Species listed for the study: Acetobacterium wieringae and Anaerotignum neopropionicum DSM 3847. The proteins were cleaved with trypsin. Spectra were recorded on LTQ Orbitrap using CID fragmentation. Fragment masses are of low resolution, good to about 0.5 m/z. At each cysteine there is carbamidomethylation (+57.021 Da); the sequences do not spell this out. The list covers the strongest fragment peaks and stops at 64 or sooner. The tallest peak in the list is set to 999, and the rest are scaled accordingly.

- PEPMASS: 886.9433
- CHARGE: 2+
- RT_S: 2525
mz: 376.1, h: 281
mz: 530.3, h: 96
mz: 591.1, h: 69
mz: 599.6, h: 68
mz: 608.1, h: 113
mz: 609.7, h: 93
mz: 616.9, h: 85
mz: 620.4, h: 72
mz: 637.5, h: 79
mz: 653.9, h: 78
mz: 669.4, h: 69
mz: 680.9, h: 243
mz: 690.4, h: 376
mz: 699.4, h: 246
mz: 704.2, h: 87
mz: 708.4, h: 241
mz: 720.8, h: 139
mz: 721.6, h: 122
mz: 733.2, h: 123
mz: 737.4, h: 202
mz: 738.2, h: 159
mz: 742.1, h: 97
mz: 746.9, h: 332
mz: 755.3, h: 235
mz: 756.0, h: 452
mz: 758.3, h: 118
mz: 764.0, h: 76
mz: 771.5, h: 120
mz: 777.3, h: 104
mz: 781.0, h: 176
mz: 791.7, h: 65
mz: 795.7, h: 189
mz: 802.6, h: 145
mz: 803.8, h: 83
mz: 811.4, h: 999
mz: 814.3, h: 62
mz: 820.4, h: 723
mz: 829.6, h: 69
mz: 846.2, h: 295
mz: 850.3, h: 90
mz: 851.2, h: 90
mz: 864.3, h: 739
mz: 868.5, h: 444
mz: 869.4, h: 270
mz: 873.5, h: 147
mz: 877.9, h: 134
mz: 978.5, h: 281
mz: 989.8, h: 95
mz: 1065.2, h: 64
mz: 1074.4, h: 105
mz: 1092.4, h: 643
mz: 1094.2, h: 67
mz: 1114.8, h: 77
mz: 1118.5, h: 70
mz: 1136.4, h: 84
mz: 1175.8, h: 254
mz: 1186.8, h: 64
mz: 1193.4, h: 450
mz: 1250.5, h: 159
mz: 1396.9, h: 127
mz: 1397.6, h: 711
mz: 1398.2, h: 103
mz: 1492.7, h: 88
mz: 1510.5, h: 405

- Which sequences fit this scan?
  VLTHGEASSPLTGFLED
Posterior probability: 0.99

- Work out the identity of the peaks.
  y3 +LED at 376.1 | y9 at 978.5 | y10 +S at 1065.2 | y11 +A at 1136.4 | y15²⁺ at 781.0 | b7 at 708.4 | b11 at 1092.4 | b12 +T at 1193.4 | b13 +G at 1250.5 | b14 +F at 1397.6 | b14²⁺ at 699.4 | b15 +L at 1510.5 | b15²⁺ at 756.0 | b16²⁺ +E at 820.4 | y11-H2O at 1118.5 | b8-H2O at 777.3 | b9-H2O at 864.3 | b11-H2O at 1074.4 | b15-H2O at 1492.7 | b7-H2O or b14-H2O²⁺ at 690.4 | p-H2O²⁺ at 877.9

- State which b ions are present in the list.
  b7, b11, b12, b13, b14, b15 and b16.

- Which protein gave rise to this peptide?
  Thiazole synthase (thiG, A0A1F2PKF5, Acetobacterium wieringae), residues 238 to 254.

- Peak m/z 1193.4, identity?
  mz=1193.4; ion=b12; description=the first 12 residues (VLTHGEASSPLT), charge 1+

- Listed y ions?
  y3, y9, y10, y11 and y15.